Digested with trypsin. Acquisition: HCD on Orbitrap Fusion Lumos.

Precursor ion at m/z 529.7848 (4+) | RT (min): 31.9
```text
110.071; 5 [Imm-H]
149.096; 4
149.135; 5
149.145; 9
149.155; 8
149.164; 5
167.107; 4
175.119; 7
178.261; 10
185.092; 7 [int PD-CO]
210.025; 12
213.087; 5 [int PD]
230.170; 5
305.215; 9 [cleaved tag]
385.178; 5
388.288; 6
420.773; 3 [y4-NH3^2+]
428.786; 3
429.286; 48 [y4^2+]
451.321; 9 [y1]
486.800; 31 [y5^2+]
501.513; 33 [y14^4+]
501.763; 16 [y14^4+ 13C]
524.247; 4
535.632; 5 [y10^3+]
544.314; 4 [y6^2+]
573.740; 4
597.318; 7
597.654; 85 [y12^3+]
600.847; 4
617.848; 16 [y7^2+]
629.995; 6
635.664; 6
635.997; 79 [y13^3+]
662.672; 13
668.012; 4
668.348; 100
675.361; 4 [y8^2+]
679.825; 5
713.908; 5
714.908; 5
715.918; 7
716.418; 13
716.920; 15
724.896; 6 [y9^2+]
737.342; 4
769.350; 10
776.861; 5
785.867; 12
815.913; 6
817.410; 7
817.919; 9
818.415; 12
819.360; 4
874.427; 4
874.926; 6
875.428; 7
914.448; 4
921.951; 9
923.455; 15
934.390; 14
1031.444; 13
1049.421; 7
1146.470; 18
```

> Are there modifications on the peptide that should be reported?
Yes. On the peptide: a TMTpro tag on K15.

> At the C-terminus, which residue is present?
K = lysine.

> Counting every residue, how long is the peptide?
It contains 15 residues.

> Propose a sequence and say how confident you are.
IPDGERVDFDDIHRK(tmtpro)
Conf.: 99%